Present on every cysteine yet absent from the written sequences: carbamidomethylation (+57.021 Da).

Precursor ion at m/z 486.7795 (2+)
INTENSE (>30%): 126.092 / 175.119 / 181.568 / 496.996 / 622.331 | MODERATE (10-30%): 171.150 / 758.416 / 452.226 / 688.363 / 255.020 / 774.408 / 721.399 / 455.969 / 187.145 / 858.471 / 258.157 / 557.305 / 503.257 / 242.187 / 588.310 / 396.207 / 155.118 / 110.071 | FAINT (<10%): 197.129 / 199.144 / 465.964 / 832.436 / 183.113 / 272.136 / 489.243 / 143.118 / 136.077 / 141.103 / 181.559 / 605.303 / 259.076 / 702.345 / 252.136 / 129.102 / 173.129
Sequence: TIK[Acetyl]VGQER
Match probability: 0.99
Formula: C41H73N13O14; Precursor mass error: +4.6 ppm; Share of listed intensity explained: 33%; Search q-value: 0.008; Source protein: Actin-related protein 2 (ARP2, P32381); Protein's organism: Saccharomyces cerevisiae; Precursor neutral mass: 971.544 Da
What each peak is: 126.09 [immonium K(ac)-NH3], 175.12 [y1], 758.42 [y6], 187.15 [a2], 588.31 [y5], 197.13 [b2-H2O], 489.24 [y4], 143.12 [immonium K(ac)]

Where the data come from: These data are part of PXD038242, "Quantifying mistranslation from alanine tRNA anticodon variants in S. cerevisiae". The sample is from Saccharomyces cerevisiae. The digestion used trypsin. Acquisition details: instrument Orbitrap Eclipse, fragmentation HCD.